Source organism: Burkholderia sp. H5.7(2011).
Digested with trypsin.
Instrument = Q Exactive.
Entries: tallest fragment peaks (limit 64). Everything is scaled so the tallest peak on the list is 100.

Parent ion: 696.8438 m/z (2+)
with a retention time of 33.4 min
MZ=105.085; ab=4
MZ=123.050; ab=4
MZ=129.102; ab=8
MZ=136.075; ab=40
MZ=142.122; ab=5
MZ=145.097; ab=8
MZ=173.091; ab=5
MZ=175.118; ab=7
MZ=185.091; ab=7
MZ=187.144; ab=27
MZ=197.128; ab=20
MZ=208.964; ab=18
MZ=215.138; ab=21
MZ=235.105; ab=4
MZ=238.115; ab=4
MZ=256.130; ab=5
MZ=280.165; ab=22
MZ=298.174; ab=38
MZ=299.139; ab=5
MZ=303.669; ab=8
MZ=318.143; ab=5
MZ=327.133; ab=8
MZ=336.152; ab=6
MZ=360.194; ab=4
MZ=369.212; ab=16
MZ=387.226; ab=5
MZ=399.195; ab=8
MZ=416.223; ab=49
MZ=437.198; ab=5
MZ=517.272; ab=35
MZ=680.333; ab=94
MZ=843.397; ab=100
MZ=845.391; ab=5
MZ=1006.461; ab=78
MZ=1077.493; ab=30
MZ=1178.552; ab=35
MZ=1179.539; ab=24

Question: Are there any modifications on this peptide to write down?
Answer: No reportable modification.

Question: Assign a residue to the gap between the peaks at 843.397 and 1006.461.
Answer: The spacing comes out at 163.064. That corresponds to tyrosine (Y), residue mass 163.063.

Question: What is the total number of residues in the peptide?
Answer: 12 residues in total.

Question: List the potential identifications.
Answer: LTTAYYYTPSGR - very high

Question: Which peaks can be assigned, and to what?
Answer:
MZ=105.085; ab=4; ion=?
MZ=123.050; ab=4; ion=?
MZ=129.102; ab=8; ion=?
MZ=136.075; ab=40; ion=immonium Y
MZ=142.122; ab=5; ion=?
MZ=145.097; ab=8; ion=internal TA-CO
MZ=173.091; ab=5; ion=internal TA
MZ=175.118; ab=7; ion=y1
MZ=185.091; ab=7; ion=internal PS
MZ=187.144; ab=27; ion=a2
MZ=197.128; ab=20; ion=b2-H2O
MZ=208.964; ab=18; ion=?
MZ=215.138; ab=21; ion=b2
MZ=235.105; ab=4; ion=internal AY
MZ=238.115; ab=4; ion=?
MZ=256.130; ab=5; ion=?
MZ=280.165; ab=22; ion=?
MZ=298.174; ab=38; ion=b3-H2O
MZ=299.139; ab=5; ion=internal YY-CO
MZ=303.669; ab=8; ion=?
MZ=318.143; ab=5; ion=internal TAY-H2O
MZ=327.133; ab=8; ion=internal YY
MZ=336.152; ab=6; ion=internal TAY
MZ=360.194; ab=4; ion=?
MZ=369.212; ab=16; ion=b4-H2O
MZ=387.226; ab=5; ion=b4
MZ=399.195; ab=8; ion=y4-NH3
MZ=416.223; ab=49; ion=y4
MZ=437.198; ab=5; ion=internal TTAY
MZ=517.272; ab=35; ion=y5
MZ=680.333; ab=94; ion=y6
MZ=843.397; ab=100; ion=y7
MZ=845.391; ab=5; ion=?
MZ=1006.461; ab=78; ion=y8
MZ=1077.493; ab=30; ion=y9
MZ=1178.552; ab=35; ion=y10
MZ=1179.539; ab=24; ion=?

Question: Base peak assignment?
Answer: m/z 843.397 = y7; the last 7 residues (YYTPSGR), charge 1+.